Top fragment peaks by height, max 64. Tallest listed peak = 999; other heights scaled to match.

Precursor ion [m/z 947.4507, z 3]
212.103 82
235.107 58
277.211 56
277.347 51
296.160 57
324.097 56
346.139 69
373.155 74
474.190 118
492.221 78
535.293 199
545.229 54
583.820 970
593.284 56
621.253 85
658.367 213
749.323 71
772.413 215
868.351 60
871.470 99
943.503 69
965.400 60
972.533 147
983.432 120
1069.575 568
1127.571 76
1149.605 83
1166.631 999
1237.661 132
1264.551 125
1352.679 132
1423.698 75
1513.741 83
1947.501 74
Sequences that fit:
1) TAWDFGAYAFESAADAPPTVNPSLWR - 0.90
Modified residues: none | Intensity explained: 79% | Cleavages seen: 11 of 25 | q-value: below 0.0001 | From protein: Linear primary-alkylsulfatase (Rmet_2149, Q1LLE8) | Location: 72-97 | Organism: Cupriavidus metallidurans | Observed mass: 2839.330 Da | Residues the ladder does not order: T1-D4, F5-A7, Y8-A9, F10-A14, P22-R26
Matched peaks:
ion	m/z
y5	658.37
y6	772.41
y7	871.47
y8	972.53
y9	1069.58
y9 2+	535.29
y10	1166.63
y10 2+	583.82
y11	1237.66
y12	1352.68
b4	474.19
b7	749.32
b9	983.43
y10-NH3	1149.61
b9-H2O	965.40
internal-NP	212.10
internal-AY	235.11
internal-PPT	296.16

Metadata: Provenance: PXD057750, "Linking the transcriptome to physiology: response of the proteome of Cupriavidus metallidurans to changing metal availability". The sample derives from Cupriavidus metallidurans CH34. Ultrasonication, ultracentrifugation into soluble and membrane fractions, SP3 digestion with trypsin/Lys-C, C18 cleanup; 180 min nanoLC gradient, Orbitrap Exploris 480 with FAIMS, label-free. Recorded for this sample: medium: Tris-buffered mineral salt medium with sodium gluconate. Proteins were proteolysed with trypsin. Instrument: Orbitrap Exploris 480, HCD.